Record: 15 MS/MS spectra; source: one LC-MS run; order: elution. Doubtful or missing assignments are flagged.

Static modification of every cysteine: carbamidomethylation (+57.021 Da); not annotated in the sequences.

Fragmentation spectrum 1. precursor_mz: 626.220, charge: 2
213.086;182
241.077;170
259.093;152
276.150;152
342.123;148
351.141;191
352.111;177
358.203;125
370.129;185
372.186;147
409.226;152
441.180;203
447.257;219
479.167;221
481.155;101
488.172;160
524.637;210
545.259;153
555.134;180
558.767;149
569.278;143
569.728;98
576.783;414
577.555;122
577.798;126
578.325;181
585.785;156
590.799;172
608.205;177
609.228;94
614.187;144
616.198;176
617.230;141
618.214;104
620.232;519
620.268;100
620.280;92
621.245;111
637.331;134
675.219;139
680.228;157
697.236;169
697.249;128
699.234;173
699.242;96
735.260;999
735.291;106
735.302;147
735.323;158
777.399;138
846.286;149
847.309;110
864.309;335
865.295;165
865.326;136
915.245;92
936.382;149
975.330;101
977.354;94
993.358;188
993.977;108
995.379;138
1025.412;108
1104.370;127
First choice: EEEEDTY[Phospho]EK - 99%
Mods: phosphorylation on Y7; Intensity explained: 31%; Precursor neutral mass: 1250.425 Da
Peak labels: 276.150 y2, 620.232 y4, 735.260 y5, 864.309 y6, 993.358 y7, 259.093 b2, 846.286 y6-H2O, 975.330 y7-H2O, 488.172 y7-H2O++, 1104.370 y8-H2O, 241.077 b2-H2O, 370.129 b3-H2O, 614.187 b5-H2O

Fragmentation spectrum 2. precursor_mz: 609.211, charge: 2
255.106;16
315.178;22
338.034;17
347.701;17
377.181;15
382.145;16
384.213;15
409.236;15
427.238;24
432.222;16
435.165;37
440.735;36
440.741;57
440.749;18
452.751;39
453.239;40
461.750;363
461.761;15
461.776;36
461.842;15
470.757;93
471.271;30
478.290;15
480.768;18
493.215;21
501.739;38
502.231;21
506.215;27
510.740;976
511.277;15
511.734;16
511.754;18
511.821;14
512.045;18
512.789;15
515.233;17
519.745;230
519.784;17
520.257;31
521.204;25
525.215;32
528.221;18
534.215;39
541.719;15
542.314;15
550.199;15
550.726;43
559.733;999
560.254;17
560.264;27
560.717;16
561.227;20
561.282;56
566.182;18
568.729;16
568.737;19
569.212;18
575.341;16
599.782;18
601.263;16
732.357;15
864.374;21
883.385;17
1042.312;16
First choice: SYS[Phospho]EHDDER - 35%; alternatively S[Phospho]YSEHDDER - 25%; alternatively SY[Phospho]SEHDDER - 25%
Precursor neutral mass: 1216.407 Da
Peak labels for the first candidate: 534.215 y4, 435.165 y7-H3PO4++

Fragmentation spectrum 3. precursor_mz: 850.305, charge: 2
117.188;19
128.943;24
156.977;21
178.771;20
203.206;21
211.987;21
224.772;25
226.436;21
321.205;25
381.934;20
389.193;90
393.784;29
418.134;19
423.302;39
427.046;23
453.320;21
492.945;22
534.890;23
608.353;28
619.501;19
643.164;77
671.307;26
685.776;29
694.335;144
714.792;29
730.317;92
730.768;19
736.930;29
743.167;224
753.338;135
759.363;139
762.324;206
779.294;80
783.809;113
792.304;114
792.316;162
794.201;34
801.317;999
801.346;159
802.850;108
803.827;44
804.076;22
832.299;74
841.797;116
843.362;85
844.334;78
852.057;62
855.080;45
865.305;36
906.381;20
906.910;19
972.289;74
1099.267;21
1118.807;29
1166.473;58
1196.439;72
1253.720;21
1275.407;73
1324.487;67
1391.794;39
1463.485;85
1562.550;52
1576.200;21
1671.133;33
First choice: HVTS[Phospho]NAS[Phospho]DSESSYR - 30%; alternatively HVT[Phospho]SNAS[Phospho]DSESSYR - 15%; alternatively HVT[Phospho]S[Phospho]NASDSESSYR - 10%; alternatively HVTSNAS[Phospho]DSESSY[Phospho]R - 5%; alternatively none of these - 40%
Precursor neutral mass: 1698.595 Da
Peak labels for the first candidate: 843.362 y7, 1463.485 y12, 1562.550 y13, 972.289 b8, 1275.407 b11, 801.317 precursor-H3PO4++, 841.797 precursor-NH3++

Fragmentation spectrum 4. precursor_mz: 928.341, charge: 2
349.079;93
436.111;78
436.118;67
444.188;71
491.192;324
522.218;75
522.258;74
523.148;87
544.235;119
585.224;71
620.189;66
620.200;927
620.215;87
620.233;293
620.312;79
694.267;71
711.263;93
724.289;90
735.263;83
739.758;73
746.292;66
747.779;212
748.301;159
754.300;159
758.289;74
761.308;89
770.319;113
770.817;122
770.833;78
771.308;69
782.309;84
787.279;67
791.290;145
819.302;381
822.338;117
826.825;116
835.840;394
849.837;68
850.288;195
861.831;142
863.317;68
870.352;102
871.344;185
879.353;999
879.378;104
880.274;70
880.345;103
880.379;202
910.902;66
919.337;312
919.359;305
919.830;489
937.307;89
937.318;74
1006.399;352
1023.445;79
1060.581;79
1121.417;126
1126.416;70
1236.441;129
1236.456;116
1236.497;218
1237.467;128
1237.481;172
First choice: SMGSQEDDSGNKPSSY[Phospho]S - 80%; alternatively SMGSQEDDSGNKPSSYS[Phospho] - 10%
Precursor neutral mass: 1854.667 Da
Peak labels for the first candidate: 349.079 y2, 436.111 y3, 523.148 y4, 620.200 y5, 748.301 y6, 919.359 y8, 1006.399 y9, 1121.417 y10, 1236.441 y11, 819.302 y15++, 491.192 b5, 620.233 b6, 735.263 b7, 850.288 b8, 937.318 b9, 1236.497 b12, 754.300 b15++, 879.353 precursor-H3PO4++, 919.337 precursor-H2O++, 919.830 precursor-NH3++

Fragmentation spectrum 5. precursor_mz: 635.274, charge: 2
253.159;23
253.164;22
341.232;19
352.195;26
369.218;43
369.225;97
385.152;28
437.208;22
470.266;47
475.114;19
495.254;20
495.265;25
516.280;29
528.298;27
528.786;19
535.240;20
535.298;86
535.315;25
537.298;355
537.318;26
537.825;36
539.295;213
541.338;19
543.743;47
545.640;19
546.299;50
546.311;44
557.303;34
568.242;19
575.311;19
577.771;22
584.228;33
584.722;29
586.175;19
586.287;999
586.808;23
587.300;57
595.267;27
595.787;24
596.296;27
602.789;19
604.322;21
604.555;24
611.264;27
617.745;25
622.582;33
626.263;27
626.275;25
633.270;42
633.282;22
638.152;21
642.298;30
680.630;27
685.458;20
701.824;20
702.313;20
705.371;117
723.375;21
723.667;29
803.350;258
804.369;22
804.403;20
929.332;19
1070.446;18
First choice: LRAES[Phospho]PS[Phospho]PPR - 90%
Mods: phosphorylation on S5 and phosphorylation on S7; Intensity explained: 51%; Precursor neutral mass: 1268.533 Da
Peak labels: 369.225 y3, 633.270 y5, 929.332 y7, 341.232 b3, 470.266 b4, 352.195 y3-NH3, 535.298 y5-H3PO4, 253.164 b2-NH3, 539.295 b5-H3PO4, 803.350 b7-H3PO4, 586.287 precursor-H3PO4++, 626.263 precursor-H2O++

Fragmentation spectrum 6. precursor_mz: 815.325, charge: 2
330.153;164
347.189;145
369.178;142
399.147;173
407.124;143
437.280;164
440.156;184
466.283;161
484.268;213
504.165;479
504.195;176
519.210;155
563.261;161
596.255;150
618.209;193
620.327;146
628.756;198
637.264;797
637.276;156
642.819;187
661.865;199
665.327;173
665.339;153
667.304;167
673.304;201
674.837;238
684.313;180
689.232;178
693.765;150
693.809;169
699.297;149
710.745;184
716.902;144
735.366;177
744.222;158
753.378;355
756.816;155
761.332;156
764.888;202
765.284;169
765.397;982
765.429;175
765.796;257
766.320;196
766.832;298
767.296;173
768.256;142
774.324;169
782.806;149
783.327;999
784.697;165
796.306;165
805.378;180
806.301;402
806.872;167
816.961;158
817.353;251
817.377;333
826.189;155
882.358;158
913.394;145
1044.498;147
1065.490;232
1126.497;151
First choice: Y[Phospho]LM[Oxidation]EEDEDAYKK - 90%
Mods: phosphorylation on Y1 and oxidation on M3; Intensity explained: 27%; Precursor neutral mass: 1628.635 Da
Peak labels: 753.378 y6, 1126.497 y9, 637.264 y10++, 693.809 y11++, 504.165 b3, 735.366 y6-H2O, 628.756 y10-NH3++, 440.156 b3-CH4SO, 744.222 b5-H2O, 766.320 precursor-H3PO4++, 783.327 precursor-CH4SO++

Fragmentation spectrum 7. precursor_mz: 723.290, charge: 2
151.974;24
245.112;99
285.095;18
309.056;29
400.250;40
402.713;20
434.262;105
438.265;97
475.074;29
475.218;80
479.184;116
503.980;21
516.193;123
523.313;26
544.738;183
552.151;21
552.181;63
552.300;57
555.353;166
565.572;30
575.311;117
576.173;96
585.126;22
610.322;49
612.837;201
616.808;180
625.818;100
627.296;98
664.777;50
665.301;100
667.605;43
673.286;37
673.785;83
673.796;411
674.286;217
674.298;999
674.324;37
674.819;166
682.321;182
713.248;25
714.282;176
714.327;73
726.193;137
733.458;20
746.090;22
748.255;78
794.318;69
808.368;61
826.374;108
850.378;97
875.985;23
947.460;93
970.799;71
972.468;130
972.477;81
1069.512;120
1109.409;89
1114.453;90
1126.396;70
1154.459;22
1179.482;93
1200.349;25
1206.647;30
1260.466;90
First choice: S[Phospho]HISDQSPLSS[Phospho]K - 35%; alternatively S[Phospho]HISDQSPLS[Phospho]SK - 35%; alternatively S[Phospho]HISDQS[Phospho]PLSSK - 20%; alternatively none of these - 10%
Precursor neutral mass: 1444.565 Da
Peak labels for the first candidate: 826.374 y7, 748.255 b6, 808.368 y7-H2O, 947.460 b9-H3PO4, 1114.453 b10-H2O, 674.298 precursor-H3PO4++, 714.282 precursor-H2O++

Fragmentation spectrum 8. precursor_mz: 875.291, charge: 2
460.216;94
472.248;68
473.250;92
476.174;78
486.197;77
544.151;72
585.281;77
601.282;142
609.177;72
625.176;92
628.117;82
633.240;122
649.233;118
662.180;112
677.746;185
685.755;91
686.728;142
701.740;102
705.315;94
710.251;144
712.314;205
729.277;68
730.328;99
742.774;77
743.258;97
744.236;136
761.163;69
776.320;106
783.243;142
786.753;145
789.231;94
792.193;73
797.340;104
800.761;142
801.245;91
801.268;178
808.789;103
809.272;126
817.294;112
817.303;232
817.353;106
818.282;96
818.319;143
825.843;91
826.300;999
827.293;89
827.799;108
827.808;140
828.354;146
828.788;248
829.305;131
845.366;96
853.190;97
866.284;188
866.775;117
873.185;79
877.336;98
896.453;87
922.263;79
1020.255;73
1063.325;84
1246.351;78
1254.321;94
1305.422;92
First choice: STWEEEDS[Phospho]GY[Phospho]GSSR - 40%; alternatively STWEEEDS[Phospho]GYGS[Phospho]SR - 20%; alternatively STWEEEDS[Phospho]GYGSS[Phospho]R - 15%; alternatively none of these - 25%
Precursor neutral mass: 1748.567 Da
Peak labels for the first candidate: 649.233 y5, 1246.351 y10, 633.240 b5, 877.336 b7, 486.197 b4-H2O, 826.300 precursor-H3PO4++, 866.284 precursor-H2O++, 866.775 precursor-NH3++

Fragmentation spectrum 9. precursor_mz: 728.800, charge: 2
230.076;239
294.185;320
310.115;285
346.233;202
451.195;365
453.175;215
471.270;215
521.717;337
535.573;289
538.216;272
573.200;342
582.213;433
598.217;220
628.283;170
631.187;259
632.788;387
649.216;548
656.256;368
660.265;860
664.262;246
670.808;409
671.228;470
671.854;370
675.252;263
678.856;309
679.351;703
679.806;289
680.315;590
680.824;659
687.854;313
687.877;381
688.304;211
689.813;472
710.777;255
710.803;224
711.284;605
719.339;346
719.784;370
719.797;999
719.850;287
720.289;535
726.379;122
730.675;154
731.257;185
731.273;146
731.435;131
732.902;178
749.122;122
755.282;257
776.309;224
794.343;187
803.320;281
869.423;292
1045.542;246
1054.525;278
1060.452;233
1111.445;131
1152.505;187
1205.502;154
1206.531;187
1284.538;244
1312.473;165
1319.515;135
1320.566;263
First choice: HDGSHEGTVY[Phospho]FK - 90%
Mods: phosphorylation on Y10; Intensity explained: 26%; Precursor neutral mass: 1455.585 Da
Peak labels: 294.185 y2, 794.343 y6, 1060.452 y8, 1319.515 y11, 660.265 y11++, 310.115 b3, 582.213 b10++, 521.717 y8-H2O++, 803.320 b8-H2O, 573.200 b10-H2O++, 679.806 precursor-H3PO4++, 719.797 precursor-H2O++, 720.289 precursor-NH3++

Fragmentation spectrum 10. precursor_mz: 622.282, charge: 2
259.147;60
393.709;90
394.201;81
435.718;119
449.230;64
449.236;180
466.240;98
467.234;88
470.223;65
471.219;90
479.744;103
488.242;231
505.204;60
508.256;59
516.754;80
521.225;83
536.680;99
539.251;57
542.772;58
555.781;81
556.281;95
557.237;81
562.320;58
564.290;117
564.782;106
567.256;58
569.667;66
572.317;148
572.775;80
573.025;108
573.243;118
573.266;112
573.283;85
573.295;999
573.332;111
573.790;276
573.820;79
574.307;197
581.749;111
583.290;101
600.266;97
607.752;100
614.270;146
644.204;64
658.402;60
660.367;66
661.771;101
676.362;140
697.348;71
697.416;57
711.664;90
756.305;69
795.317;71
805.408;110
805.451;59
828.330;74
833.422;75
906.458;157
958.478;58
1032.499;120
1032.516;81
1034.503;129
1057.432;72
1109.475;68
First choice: IGS[Phospho]TENISNTK - 95%
Mods: phosphorylation on S3; Intensity explained: 34%; Precursor neutral mass: 1242.549 Da
Peak labels: 449.236 y4, 562.320 y5, 676.362 y6, 805.408 y7, 906.458 y8, 795.317 b7, 394.201 y7-H2O++, 488.242 y9-H3PO4++, 1032.499 y10-H3PO4, 516.754 y10-H3PO4++, 557.237 y10-NH3++, 470.223 b5-H3PO4, 697.348 b7-H3PO4, 573.295 precursor-H3PO4++

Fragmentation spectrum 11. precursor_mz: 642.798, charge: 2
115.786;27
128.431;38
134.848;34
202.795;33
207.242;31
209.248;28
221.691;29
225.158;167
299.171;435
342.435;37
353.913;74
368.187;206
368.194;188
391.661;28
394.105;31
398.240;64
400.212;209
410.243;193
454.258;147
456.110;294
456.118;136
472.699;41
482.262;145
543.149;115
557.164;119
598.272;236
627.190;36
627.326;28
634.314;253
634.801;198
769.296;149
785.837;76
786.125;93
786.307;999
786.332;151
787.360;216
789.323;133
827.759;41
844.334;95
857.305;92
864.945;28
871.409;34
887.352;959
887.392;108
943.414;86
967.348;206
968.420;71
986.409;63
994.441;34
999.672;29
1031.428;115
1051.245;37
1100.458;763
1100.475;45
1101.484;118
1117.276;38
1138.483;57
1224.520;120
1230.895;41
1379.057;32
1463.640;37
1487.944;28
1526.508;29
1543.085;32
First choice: ALNVTPDY[Phospho]SPK - 99%
Mods: phosphorylation on Y8; Intensity explained: 47%; Precursor neutral mass: 1283.581 Da
Peak labels: 786.307 y6, 887.352 y7, 1100.458 y9, 299.171 b3, 398.240 b4, 1138.483 b10, 968.420 y8-H2O, 598.272 y10-H2O++, 482.262 b5-NH3, 456.118 int(PDY[Phospho]), 543.149 int(PDY[Phospho]S), 557.164 int(TPDY[Phospho])

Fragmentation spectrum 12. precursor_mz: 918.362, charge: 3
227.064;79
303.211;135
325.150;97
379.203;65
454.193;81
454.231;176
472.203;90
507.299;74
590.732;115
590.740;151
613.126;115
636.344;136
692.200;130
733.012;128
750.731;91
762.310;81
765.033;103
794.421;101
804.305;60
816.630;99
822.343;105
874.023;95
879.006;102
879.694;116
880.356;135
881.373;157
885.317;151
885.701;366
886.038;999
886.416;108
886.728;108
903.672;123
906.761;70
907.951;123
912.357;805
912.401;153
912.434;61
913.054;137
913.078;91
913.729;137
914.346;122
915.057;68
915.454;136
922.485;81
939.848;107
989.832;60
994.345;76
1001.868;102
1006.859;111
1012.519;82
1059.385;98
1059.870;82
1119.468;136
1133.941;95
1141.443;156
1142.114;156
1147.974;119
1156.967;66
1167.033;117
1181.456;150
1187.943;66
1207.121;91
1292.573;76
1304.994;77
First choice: ENVEY[Phospho]IEREESDGEY[Phospho]DEFGRK - 45%; alternatively ENVEYIEREES[Phospho]DGEY[Phospho]DEFGRK - 40%
Precursor neutral mass: 2752.064 Da
Peak labels for the first candidate: 303.211 y2, 507.299 y4, 636.344 y5, 590.740 y9++, 1141.443 y17++, 804.305 y18+++, 472.203 b4, 1001.868 b15++, 1059.385 b16++, 227.064 b2-NH3, 325.150 b3-H2O, 454.193 b4-H2O, 885.701 precursor-H3PO4+++, 912.357 precursor-H2O+++, 886.038 precursor-H3PO4+++ isotope

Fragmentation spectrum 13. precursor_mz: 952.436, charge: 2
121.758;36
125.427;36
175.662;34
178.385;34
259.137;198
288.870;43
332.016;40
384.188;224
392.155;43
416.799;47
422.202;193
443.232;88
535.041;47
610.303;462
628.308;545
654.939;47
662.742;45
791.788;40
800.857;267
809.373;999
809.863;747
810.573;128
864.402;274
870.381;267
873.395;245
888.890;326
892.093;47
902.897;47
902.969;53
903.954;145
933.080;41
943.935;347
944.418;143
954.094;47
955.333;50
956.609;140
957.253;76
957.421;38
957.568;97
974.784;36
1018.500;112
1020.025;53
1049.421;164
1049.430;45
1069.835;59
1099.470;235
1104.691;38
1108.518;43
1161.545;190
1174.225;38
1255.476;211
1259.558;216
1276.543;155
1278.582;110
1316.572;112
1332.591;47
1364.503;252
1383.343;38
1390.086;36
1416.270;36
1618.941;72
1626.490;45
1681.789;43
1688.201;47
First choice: TGQPMINLY[Phospho]TDRETGK - 70%; alternatively TGQPMINLYTDRET[Phospho]GK - 15%; alternatively TGQPMINLYT[Phospho]DRETGK - 5%
Precursor neutral mass: 1902.857 Da
Peak labels for the first candidate: 1049.430 y8, 1276.543 y10, 809.373 y13++, 873.395 y14++, 384.188 b4, 628.308 b6, 800.857 y13-NH3++, 864.402 y14-H2O++, 610.303 b6-H2O, 870.381 b15-H2O++, 259.137 a3, 943.935 precursor-NH3++

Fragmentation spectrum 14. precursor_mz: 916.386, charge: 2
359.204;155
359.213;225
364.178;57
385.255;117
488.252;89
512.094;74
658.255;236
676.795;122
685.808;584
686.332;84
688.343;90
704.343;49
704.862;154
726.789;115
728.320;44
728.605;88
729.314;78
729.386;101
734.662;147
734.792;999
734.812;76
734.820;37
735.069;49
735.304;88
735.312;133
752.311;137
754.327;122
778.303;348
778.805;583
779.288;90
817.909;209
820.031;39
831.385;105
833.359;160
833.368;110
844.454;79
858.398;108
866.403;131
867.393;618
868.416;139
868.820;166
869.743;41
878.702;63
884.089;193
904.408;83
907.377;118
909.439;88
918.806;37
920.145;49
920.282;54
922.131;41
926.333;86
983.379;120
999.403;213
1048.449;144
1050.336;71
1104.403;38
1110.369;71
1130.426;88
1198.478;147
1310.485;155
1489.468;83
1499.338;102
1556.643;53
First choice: YLSPGWGS[Phospho]ASEEEPSR - 90%
Mods: phosphorylation on S8; Intensity explained: 45%; Precursor neutral mass: 1830.757 Da
Peak labels: 359.204 y3, 488.252 y4, 833.368 y7, 904.408 y8, 734.792 y13++, 778.303 y14++, 704.343 b6, 999.403 b9, 728.320 y6-H2O, 729.314 y6-NH3, 685.808 y13-H3PO4++, 686.332 b6-H2O, 867.393 precursor-H3PO4++, 907.377 precursor-H2O++, 778.805 y14++ isotope

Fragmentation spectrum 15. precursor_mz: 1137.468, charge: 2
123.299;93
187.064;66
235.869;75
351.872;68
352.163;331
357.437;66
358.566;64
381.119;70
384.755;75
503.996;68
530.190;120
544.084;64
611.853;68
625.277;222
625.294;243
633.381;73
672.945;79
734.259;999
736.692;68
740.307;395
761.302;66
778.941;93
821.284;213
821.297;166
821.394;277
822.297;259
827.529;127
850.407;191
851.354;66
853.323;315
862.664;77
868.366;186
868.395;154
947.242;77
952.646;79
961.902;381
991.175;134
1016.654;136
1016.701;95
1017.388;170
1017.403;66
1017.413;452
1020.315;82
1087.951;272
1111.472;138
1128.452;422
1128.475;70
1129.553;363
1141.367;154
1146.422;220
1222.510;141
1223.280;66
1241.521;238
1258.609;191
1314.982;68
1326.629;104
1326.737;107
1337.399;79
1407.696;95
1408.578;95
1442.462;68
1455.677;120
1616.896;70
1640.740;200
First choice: GFFICDQPYEPVSPY[Phospho]SCK - 90%
Mods: phosphorylation on Y15; Intensity explained: 37%; Precursor neutral mass: 2272.921 Da
Peak labels: 734.259 y5, 821.284 y6, 1017.413 y8, 961.902 y15++, 352.163 b3, 625.277 b5, 740.307 b6, 868.366 b7, 1128.475 b9, 851.354 b7-NH3, 1111.472 b9-NH3, 1128.452 precursor-H2O++

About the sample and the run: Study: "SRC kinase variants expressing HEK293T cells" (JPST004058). Material from Homo sapiens was analysed. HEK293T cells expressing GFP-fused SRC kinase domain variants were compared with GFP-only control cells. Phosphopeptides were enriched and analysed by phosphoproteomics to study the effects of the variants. Experimental condition: strain: HEK293T; material: cell lysate; extract: TiO2 phosphopeptide enrichment. The peptides come from proteins digested with trypsin.